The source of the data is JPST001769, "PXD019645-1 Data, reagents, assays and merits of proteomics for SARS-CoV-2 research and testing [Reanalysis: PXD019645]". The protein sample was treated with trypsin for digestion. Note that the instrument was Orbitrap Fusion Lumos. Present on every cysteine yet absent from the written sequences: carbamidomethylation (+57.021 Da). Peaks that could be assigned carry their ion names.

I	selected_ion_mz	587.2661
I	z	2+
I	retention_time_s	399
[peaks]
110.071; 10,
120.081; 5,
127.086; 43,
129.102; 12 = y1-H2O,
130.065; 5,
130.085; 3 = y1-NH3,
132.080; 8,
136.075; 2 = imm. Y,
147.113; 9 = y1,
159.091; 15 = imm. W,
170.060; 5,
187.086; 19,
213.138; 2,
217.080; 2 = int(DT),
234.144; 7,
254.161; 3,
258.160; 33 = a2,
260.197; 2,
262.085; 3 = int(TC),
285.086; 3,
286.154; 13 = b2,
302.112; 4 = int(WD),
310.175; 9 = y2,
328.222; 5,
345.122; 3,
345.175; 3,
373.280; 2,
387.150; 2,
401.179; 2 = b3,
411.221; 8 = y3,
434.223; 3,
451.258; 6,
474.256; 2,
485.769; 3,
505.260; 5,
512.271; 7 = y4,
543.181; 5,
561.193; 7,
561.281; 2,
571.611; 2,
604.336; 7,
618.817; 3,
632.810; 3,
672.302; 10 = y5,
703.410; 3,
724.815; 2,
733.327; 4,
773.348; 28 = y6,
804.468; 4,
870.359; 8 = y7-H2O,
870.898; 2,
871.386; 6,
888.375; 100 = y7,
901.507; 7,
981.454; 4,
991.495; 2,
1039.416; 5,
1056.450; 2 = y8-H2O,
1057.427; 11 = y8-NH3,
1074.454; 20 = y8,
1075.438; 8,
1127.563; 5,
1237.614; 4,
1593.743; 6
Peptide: VWDTCTTYK [confident]
Modified residues: only the fixed ones | Formula: C52H76N12O17S | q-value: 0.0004